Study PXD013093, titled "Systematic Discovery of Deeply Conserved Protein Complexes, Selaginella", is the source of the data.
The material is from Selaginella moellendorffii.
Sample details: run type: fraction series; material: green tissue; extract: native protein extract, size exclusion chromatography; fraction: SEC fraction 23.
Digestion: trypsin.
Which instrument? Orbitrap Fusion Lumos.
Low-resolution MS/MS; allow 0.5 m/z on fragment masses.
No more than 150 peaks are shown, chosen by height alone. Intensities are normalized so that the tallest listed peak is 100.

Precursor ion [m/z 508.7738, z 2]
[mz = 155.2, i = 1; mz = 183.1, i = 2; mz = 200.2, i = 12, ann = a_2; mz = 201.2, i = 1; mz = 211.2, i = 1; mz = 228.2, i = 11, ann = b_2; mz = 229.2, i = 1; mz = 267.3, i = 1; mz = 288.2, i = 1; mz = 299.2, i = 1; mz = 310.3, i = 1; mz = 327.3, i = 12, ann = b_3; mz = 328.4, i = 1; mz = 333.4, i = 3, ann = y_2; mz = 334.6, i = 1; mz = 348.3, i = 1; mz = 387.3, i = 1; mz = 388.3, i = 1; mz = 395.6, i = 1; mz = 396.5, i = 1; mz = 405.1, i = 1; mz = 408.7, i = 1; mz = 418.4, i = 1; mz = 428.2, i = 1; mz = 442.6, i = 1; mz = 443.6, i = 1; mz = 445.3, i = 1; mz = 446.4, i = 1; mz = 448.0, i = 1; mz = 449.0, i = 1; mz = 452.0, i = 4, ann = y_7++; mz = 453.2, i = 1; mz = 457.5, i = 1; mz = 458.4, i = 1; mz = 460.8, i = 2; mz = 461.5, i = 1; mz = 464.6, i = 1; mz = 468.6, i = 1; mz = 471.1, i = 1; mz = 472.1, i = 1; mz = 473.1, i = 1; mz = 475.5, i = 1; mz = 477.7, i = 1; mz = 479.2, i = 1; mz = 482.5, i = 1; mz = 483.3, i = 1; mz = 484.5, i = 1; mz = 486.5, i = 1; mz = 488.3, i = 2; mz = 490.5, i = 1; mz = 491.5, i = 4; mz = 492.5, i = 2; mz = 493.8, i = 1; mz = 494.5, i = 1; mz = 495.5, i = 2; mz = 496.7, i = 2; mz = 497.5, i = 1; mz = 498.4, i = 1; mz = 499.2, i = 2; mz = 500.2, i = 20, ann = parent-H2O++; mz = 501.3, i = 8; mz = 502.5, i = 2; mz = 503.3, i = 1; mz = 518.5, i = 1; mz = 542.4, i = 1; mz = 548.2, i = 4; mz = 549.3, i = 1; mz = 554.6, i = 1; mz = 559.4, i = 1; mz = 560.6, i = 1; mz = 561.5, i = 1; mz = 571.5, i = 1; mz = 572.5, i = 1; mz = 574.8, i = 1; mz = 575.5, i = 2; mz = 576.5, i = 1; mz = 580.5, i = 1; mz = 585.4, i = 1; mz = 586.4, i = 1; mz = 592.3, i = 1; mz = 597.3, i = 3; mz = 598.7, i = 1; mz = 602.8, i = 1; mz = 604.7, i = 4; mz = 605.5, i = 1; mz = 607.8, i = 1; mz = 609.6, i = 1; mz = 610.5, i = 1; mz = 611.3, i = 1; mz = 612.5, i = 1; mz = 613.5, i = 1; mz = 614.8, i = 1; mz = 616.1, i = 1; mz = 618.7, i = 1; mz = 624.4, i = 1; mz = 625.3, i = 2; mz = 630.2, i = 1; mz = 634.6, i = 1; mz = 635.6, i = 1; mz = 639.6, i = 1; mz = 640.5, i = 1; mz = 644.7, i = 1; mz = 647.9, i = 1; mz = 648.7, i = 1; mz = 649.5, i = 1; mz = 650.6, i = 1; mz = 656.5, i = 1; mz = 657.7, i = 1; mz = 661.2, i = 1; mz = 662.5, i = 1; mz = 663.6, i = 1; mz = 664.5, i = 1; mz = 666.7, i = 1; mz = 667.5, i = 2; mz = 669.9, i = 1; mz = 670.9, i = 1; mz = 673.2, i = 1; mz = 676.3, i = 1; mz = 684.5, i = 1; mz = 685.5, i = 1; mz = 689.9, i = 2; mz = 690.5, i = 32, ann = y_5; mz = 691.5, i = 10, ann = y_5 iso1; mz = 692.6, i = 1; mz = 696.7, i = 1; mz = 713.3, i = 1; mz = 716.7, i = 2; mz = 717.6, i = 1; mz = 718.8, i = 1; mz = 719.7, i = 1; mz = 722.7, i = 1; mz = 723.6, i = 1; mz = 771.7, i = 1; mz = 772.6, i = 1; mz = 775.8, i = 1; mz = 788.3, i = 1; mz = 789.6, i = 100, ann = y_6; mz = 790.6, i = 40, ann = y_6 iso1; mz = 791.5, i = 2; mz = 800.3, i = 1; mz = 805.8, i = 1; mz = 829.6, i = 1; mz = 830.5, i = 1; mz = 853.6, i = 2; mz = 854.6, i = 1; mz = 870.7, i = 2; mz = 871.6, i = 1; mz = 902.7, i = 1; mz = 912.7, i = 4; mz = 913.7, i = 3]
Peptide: NLVDEIWK
Posterior probability: 99%
Modified residues: none; Molecular formula: C47H73N11O14; Monoisotopic mass: 1015.5338 Da; Error: -0.8 ppm; Cleavages seen: 4 of 7; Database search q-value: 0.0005; Observed mass: 1015.533 Da